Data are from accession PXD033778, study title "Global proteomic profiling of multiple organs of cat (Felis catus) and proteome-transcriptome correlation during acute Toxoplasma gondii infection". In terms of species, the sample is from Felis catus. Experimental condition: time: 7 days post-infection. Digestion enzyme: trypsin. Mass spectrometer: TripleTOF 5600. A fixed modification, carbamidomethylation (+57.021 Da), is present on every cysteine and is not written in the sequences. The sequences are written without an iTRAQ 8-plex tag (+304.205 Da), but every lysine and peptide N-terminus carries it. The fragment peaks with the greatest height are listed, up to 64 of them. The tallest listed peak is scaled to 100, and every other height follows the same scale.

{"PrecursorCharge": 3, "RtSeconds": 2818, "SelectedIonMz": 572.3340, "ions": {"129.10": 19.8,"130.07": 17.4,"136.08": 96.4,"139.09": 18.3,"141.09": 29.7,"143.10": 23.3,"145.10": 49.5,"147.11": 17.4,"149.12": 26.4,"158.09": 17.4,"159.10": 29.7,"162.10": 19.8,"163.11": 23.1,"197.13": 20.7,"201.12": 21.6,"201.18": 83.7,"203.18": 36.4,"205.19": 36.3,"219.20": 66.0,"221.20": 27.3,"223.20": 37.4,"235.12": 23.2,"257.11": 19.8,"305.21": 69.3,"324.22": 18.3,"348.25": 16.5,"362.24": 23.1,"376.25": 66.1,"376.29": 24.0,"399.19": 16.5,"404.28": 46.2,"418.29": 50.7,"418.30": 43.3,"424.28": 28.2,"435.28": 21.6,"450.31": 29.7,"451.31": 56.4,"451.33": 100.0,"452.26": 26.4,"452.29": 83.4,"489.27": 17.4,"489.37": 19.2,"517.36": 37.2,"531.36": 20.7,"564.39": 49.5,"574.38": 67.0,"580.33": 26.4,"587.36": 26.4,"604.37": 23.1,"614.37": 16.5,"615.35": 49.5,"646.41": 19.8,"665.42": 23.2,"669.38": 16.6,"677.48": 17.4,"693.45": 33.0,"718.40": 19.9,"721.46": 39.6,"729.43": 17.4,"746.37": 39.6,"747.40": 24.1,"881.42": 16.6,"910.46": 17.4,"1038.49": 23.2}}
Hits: {"FYMYELLK": "90%"}
Elemental formula: C69[13C]14H127N15[15N]2O19S
Matched intensity: 25%
Backbone bonds with an ion: 6 of 7
Protein match: Casein kinase II subunit alpha (CSNK2A2, A0ABI7W116)
Location: 154-161
Organism: Felis catus
Ion assignments: Imm-Y (136.08), a1 (424.28), y1 (451.33), b1 (452.29), y2 (564.39), a2 (587.36), b2 (615.35), y3 (677.48), a3 (718.40), b3 (746.37), b5 (1038.49)